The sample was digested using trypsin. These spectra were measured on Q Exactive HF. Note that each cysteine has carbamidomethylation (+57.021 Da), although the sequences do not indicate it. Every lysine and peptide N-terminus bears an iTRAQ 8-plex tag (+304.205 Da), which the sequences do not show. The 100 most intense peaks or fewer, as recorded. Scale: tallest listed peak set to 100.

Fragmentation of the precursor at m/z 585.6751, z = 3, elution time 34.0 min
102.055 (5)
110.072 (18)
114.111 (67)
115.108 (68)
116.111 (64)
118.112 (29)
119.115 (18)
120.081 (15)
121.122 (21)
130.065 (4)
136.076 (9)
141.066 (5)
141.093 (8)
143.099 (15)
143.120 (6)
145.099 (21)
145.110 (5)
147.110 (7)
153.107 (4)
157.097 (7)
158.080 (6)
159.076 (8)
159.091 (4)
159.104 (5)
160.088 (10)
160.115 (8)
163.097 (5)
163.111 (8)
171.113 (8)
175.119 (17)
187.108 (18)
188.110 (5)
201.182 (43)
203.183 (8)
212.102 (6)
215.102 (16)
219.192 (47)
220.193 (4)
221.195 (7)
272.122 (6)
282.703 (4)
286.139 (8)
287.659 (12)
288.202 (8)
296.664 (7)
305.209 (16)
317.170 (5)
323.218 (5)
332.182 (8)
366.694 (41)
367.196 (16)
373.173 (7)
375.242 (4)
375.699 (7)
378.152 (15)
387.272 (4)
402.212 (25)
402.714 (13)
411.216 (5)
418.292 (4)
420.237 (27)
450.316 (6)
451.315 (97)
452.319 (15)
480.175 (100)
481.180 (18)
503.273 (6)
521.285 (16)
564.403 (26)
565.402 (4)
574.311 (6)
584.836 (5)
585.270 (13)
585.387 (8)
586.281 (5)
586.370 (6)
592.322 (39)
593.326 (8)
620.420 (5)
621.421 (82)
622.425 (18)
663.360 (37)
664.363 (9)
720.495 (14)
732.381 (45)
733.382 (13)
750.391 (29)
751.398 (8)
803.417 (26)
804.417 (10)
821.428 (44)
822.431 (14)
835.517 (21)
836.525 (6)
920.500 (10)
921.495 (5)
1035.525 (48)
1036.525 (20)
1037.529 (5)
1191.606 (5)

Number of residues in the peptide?
Peptide length = 12 residues.

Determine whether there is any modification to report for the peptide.
Negative.

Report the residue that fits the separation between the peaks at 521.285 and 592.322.
The two peaks differ by 71.037; this matches alanine (A), residue mass 71.037.

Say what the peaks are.
451.315: y1 +K, 564.403: y2 +L, 282.703: y2^2+, 621.421: y3 +G, 720.495: y4 +V, 835.517: y5 +D, 420.237: b1 +D, 521.285: b2 +T, 592.322: b3 +A, 663.360: b4 +A, 750.391: b5 +S, 821.428: b6 +A, 920.500: b7 +V, 1035.525: b8 +D, 1191.606: b10 +VG, 503.273: b2-18, 574.311: b3-18, 732.381: b5-18, 803.417: b6-18, 141.066: internal AS-18, 157.097: internal VG, 159.076: internal AS, 171.113: internal AV, 187.108: internal VD-28, 215.102: internal VD, 272.122: internal DVG, 286.139: internal AVD, 373.173: internal SAVD, 305.209: tag ion, 114.111: reporter ion, 115.108: reporter ion, 116.111: reporter ion, 118.112: reporter ion, 119.115: reporter ion, 121.122: reporter ion, 188.110: internal VD-28 isotope, 452.319: y1 isotope, 565.402: y2 isotope, 593.326: b3 isotope, 622.425: y3 isotope, 664.363: b4 isotope, 733.382: b5-18 isotope, 751.398: b5 isotope, 804.417: b6-18 isotope, 822.431: b6 isotope, 836.525: y5 isotope, 921.495: b7 isotope, 1036.525: b8 isotope, 1037.529: b8 2nd isotope

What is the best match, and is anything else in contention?
DTAASAVDVGLK (prob. 99%)

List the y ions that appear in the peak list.
y1, y2, y3, y4 and y5.

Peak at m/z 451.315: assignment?
The ion y1 gives the peak at m/z 451.315; it corresponds to the last residue (K), charge 1+.

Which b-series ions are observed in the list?
b1, b2, b3, b4, b5, b6, b7, b8 and b10.